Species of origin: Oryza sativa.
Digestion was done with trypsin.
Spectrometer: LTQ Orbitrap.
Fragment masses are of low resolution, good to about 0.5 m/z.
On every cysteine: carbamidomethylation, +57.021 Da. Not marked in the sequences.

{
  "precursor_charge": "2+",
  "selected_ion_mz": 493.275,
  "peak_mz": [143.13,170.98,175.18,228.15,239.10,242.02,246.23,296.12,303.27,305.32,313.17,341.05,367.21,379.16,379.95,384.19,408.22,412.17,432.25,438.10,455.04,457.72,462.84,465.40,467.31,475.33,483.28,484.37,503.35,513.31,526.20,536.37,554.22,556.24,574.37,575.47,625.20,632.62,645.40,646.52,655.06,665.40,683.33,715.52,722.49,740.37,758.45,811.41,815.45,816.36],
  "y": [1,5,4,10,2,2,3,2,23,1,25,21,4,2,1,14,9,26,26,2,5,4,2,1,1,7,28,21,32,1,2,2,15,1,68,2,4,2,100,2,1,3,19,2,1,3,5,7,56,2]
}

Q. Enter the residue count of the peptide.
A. Number of residues: 11.

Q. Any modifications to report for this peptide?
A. No reportable modification.

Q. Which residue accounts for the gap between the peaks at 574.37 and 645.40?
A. The interval measures 71.03 and matches alanine (A), residue mass 71.04.

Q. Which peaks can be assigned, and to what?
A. 170.98 (b2), 175.18 (y1), 228.15 (y2-H2O), 246.23 (y2), 313.17 (a4), 341.05 (b4), 384.19 (a5), 408.22 (y9++), 412.17 (b5), 432.25 (y4), 483.28 (b6), 503.35 (y5), 554.22 (b7), 574.37 (y6), 575.47 (y6 M+1), 645.40 (y7), 646.52 (y7 M+1), 740.37 (b9), 811.41 (b10), 815.45 (y9), 816.36 (y9 M+1)

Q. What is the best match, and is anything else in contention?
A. VAAVAAAGEAR, almost certain

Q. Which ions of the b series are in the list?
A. b2, b4, b5, b6, b7, b9 and b10.